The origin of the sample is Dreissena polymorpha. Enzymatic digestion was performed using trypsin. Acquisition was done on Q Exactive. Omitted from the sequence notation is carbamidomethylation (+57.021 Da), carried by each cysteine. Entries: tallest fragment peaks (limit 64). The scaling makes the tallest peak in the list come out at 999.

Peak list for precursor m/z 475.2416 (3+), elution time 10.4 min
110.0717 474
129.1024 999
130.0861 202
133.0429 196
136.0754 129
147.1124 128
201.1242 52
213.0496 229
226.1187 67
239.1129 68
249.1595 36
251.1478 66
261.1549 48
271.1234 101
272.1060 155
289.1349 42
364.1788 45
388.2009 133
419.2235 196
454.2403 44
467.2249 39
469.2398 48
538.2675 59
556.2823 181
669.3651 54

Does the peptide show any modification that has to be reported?
The answer is no.

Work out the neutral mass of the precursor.
It is 1422.703 Da, since (m/z − 1.00728) × 3 gives that value.

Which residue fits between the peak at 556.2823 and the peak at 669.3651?
The distance between the peaks is 113.0828, which fits the residue mass of leucine or isoleucine (L/I), 113.0841.

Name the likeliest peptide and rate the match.
CKVETHLHTGNK
Estimated confidence: confident
Not ruled out: none in contention

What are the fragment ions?
y1-H2O: 129.1024
imm(H): 110.0717
y1-NH3: 130.0861
a1: 133.0429
y4: 419.2235
y5: 556.2823
b2-NH3: 272.1060
b3: 388.2009
y1: 147.1124
b2-H2O: 271.1234
internal TH: 239.1129
internal HL: 251.1478
y5-H2O: 538.2675
y6: 669.3651
precursor-H2O(3+): 469.2398
y2: 261.1549
y8(2+): 454.2403
b2: 289.1349
internal VETH: 467.2249

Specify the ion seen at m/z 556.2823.
The peak at m/z 556.2823 belongs to y5, i.e. the last 5 residues (HTGNK), charge 1+.

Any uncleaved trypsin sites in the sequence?
No cut occurred after K2, so the count is 1.

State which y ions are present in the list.
y1, y2, y4, y5, y6 and y8.